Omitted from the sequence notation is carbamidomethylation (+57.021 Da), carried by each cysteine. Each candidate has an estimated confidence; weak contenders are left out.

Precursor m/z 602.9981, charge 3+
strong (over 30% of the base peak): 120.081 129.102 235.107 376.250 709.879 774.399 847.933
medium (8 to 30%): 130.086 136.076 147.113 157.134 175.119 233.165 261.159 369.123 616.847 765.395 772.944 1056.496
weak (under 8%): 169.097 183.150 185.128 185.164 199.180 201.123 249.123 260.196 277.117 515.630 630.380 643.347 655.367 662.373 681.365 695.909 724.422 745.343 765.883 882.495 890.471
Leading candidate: DFPGPHEKGLVLQELK, probability 0.90
Mods: none
Monoisotopic mass: 1805.9676 Da
Backbone bonds with an ion: 7 of 15
Precursor neutral mass: 1805.972 Da
Ion assignments: {"immonium F": 120.081, "y1-H2O": 129.102, "y1-NH3": 130.086, "y1": 147.113, "a2": 235.107, "y2": 260.196, "y14(3+)": 515.630, "y5": 630.380, "y12(2+)": 695.909, "b13(2+)": 709.879, "y13(2+)": 724.422, "b14-H2O(2+)": 765.395, "b14-NH3(2+)": 765.883, "y14(2+)": 772.944, "b14(2+)": 774.399}

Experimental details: Fragmentation: HCD. The sample consists of synthetic peptides.